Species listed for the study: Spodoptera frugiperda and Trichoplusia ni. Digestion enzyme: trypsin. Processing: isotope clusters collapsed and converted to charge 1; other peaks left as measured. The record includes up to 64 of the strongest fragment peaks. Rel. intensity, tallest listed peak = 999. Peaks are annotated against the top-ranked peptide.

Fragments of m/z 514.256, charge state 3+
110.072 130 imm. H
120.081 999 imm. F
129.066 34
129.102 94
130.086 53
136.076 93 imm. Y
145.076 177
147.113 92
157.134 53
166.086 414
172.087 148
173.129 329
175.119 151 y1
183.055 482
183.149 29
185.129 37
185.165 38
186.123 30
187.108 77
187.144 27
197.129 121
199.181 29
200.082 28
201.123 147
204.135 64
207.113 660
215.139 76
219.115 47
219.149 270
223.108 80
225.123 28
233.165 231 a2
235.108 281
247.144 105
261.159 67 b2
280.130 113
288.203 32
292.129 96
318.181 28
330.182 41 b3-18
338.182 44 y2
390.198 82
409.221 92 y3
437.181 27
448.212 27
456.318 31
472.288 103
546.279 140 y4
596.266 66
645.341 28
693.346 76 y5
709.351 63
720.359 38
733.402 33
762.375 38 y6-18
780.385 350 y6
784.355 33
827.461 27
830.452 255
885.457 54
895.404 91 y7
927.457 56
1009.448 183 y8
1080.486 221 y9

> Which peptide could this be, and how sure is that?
{"IFSLANDSFHAYR": "99%"}

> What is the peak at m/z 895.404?
Peak m/z 895.404 -> y7: the last 7 residues (DSFHAYR), charge 1+.

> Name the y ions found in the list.
y1, y2, y3, y4, y5, y6, y7, y8 and y9.

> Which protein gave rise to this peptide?
Neurochondrin homolog (LOC118275878, A0A2H1V7M8, Spodoptera frugiperda), residues 411 to 423 (other genes whose proteins hold it: 1).